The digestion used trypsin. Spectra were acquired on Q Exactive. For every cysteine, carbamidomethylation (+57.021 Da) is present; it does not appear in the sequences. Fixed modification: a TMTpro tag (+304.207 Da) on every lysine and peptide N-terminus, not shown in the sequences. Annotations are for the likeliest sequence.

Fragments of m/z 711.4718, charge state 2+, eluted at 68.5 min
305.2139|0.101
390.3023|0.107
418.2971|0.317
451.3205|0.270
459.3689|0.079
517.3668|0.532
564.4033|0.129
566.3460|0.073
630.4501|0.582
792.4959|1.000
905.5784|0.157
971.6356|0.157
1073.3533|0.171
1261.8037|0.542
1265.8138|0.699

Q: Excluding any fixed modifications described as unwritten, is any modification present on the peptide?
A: No, none to report.

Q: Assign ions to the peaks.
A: 451.3205 y_1+ | 564.4033 y_2+ | 792.4959 y_4+ | 905.5784 y_5+ | 418.2971 b_1+ | 517.3668 b_2+ | 630.4501 b_3+ | 971.6356 b_6+ | 390.3023 a_1+ | 305.2139 cleaved tag

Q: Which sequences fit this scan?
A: LVLPMIK [0.99]

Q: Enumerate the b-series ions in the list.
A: b1, b2, b3 and b6.

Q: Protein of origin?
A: Importin-5 (IPO5, O00410), residues 354 to 360.

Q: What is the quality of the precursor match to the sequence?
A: Theoretical m/z = 711.4741, thus error = -3.3 ppm.